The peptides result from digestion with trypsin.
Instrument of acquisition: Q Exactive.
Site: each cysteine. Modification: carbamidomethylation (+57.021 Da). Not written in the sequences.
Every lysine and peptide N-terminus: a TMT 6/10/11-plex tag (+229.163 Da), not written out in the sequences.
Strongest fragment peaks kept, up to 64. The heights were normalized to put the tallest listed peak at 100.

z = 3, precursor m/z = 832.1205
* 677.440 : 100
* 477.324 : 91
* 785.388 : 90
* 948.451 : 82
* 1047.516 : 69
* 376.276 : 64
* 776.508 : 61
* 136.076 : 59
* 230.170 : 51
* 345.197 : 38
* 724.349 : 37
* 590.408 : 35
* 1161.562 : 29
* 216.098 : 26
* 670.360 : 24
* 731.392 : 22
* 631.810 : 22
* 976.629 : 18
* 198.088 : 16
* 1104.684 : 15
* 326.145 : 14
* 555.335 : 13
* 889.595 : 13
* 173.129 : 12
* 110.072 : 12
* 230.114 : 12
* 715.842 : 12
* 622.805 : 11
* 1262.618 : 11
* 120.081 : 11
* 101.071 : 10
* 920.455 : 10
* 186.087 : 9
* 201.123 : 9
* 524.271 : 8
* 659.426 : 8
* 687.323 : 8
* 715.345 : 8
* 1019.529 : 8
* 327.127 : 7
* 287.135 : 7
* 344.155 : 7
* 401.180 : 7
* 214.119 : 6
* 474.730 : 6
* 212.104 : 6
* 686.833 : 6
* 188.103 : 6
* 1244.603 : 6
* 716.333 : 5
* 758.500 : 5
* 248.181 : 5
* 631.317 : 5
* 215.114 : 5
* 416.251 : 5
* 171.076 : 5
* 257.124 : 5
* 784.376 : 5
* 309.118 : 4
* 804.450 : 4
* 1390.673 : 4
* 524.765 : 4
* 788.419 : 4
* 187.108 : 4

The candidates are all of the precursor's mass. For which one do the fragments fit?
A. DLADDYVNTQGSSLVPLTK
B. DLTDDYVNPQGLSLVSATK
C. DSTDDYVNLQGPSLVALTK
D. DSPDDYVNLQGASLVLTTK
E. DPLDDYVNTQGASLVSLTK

Choose E, DPLDDYVNTQGASLVSLTK. Counting the matched b and y ions gives 4 for A, 6 for B, 4 for C, 3 for D and 17 for E.

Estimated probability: 0.99
Assigned peaks: y4 at 677.440; y2 at 477.324; b5 at 785.388; b6 at 948.451; b7 at 1047.516; y1 at 376.276; y5 at 776.508; imm(Y) at 136.076; whole tag at 230.170; b1 at 345.197; y3 at 590.408; b8 at 1161.562; NT internal at 216.098; b4 at 670.360; y7 at 976.629; NT-H2O internal at 198.088; y9 at 1104.684; NTQ-H2O internal at 326.145; b3 at 555.335; y6 at 889.595; SL-CO internal at 173.129; TQ internal at 230.114; b9 at 1262.618; imm(Q) at 101.071; a6 at 920.455; QG internal at 186.087; SL internal at 201.123; y4-H2O at 659.426; a7 at 1019.529; TQG internal at 287.135; NTQ internal at 344.155; NTQG internal at 401.180; VN internal at 214.119; TQ-H2O internal at 212.104; NT-CO internal at 188.103; b9-H2O at 1244.603; y5-H2O at 758.500; QGA internal at 257.124; b10 at 1390.673; VS internal at 187.108